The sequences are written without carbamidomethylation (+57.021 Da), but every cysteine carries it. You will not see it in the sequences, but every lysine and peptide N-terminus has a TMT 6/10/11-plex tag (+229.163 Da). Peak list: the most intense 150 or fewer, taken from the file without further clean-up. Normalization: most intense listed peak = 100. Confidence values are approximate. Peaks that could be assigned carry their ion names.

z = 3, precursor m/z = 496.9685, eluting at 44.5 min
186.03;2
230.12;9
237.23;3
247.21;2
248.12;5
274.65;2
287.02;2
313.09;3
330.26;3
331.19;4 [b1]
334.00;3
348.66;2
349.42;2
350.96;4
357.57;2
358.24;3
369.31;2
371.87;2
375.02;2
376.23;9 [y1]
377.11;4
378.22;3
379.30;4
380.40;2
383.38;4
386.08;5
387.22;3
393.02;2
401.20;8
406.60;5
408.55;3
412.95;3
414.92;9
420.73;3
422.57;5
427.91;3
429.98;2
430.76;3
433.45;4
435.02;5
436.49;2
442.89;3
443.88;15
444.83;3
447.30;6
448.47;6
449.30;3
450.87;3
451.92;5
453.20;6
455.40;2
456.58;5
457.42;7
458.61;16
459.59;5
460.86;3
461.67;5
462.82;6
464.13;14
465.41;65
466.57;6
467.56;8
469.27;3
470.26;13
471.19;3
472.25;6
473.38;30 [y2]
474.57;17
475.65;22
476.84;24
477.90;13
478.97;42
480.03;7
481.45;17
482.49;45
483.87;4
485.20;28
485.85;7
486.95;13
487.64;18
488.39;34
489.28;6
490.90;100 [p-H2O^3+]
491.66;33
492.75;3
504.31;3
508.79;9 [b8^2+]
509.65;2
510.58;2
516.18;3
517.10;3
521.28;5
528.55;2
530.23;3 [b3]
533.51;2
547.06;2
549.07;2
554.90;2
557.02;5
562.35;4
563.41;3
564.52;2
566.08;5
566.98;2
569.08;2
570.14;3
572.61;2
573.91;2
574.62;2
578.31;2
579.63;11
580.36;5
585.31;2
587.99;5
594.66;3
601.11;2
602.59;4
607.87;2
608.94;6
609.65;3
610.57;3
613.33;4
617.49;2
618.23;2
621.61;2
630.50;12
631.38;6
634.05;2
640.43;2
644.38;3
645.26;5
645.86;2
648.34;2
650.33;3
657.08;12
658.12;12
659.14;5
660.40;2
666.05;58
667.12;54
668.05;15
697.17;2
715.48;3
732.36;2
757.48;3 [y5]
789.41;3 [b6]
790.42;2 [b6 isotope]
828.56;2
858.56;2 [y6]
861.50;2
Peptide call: TQATTGARPK
ID confidence: 0.98
Runners-up: none found
Formula: C58[13C]8H115N17[15N]2O19
Theoretical neutral mass: 1487.8826 Da
Matched intensity: 14%
Bonds covered: 7 of 9
From protein: G-protein coupled receptor-associated sorting protein 2 (GPRASP2, Q96D09)
Residues: 42-51
Protein's organism: Homo sapiens
Observed mass: 1487.884 Da

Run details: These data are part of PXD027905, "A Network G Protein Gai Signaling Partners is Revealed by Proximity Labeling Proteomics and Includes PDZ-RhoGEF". Sample source (organism): Homo sapiens. The protein sample was treated with trypsin for digestion. Fragment spectra were generated by CID and measured on Orbitrap Fusion. Low-resolution MS/MS; allow 0.5 m/z on fragment masses.